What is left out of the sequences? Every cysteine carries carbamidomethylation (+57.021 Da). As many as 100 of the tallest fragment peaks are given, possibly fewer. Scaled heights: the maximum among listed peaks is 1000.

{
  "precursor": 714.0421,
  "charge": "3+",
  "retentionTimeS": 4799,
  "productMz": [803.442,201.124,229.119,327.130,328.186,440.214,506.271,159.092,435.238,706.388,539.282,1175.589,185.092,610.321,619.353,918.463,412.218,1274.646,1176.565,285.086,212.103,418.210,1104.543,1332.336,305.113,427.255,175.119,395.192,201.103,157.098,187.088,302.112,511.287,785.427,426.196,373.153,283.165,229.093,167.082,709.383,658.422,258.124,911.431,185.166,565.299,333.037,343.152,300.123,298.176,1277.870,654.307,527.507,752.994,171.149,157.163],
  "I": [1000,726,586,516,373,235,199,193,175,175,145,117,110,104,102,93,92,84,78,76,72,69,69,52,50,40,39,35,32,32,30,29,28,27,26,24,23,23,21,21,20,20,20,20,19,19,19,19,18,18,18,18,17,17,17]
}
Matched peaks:
mz,ion
175.119,y1
435.238,y3
506.271,y4
619.353,y5
706.388,y6
803.442,y7
918.463,y8
1104.543,y9
1175.589,y10
1274.646,y11
229.119,b2
328.186,b3
427.255,b4
418.210,y3-NH3
785.427,y7-H2O
201.124,a2
157.098,int(PS-CO)
167.082,int(PS-H2O)
185.092,int(PS)
212.103,int(PN)
258.124,int(AW)
298.176,int(PSI)
302.112,int(WD)
327.130,int(PND)
373.153,int(AWD)
426.196,int(VPND)
440.214,int(PNDI)
539.282,int(PNDIV)
610.321,int(PNDIVA)
159.092,immonium W
Interpretation: DIVVPNDIVAWDPSIAPYR (prob. 99%)
Mods: none
Calculated monoisotopic mass: 2139.1001 Da
Mass error: +2.1 ppm
Intensity explained: 87%
Bond coverage: 13 of 18
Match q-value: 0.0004
Protein match: HAD-superfamily hydrolase (SMACR_05609, A0A8S8ZQK8)
Location: 289-307

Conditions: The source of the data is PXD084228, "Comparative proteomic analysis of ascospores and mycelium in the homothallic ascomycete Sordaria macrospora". Species sampled: Sordaria macrospora. Conditions of this sample: genotype: wild type; medium: SWG medium. The proteins had been digested by trypsin. Recorded with HCD fragmentation (instrument: Q Exactive HF).